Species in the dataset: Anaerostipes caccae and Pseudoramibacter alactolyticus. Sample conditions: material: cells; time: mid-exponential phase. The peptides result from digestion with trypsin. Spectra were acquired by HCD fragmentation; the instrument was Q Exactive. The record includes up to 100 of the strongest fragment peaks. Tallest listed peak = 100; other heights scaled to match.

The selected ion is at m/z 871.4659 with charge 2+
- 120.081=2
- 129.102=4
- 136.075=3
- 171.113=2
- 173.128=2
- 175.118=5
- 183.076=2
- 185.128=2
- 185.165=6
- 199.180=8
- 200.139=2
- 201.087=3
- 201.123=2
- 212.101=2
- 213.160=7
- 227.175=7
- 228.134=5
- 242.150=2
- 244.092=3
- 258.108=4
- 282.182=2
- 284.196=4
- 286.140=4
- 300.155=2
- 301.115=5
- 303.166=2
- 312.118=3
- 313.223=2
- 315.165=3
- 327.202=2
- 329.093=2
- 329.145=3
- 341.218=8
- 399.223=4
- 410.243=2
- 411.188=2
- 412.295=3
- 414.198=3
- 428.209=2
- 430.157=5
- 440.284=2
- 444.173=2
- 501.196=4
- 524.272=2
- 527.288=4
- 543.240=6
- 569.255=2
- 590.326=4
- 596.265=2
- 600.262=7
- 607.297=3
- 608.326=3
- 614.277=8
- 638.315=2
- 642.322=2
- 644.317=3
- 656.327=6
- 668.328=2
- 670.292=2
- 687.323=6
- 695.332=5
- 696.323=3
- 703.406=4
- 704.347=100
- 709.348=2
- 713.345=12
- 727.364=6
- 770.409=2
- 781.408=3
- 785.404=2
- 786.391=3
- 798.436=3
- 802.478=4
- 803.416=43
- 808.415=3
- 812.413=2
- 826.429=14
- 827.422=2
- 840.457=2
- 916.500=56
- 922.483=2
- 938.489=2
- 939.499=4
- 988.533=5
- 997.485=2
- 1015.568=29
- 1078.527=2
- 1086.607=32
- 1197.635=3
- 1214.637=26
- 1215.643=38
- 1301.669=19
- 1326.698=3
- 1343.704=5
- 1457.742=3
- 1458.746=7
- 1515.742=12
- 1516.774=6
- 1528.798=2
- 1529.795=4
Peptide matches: {"ILGDQEAVIVPGGFGNR": "high"}
Modified residues: none
Chemical formula: C77H124N22O24
Theoretical neutral mass: 1740.9159 Da
Mass error: +0.8 ppm
Matched intensity: 68%
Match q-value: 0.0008
Source protein: CTP synthase (pyrG, E6MJ28)
Residues: 344-360
Species: Pseudoramibacter alactolyticus
Measured neutral mass: 1740.917 Da
Peak annotations: imm(F) (120.08) | int. LG (171.11) | y1+ (175.12) | int. EA-H2O (183.08) | int. VI-CO (185.17) | a2+ (199.18) | int. EA (201.09) | int. PGG (212.10) | int. VI (213.16) | b2+ (227.18) | int. DQ (244.09) | int. QE (258.11) | b3+ (284.20) | int. LGD (286.14) | int. EAV (300.16) | int. GDQ (301.12) | int. QEA (329.15) | b4+ (399.22) | int. LGDQ (414.20) | int. GDQE (430.16) | int. DQEA (444.17) | b5+ (527.29) | y6+ (607.30) | y12++ (608.33) | b6-H2O+ (638.32) | b6+ (656.33) | y7-NH3+ (687.32) | y7+ (704.35) | b7-H2O+ (709.35) | b7+ (727.36) | y8-NH3+ (786.39) | a8+ (798.44) | y8+ (803.42) | b8-H2O+ (808.42) | b8+ (826.43) | y9+ (916.50) | b9-NH3+ (922.48) | y10+ (1015.57) | y11+ (1086.61) | y12-H2O+ (1197.64) | y12+ (1215.64) | y13+ (1343.70) | y14+ (1458.75) | y15+ (1515.74)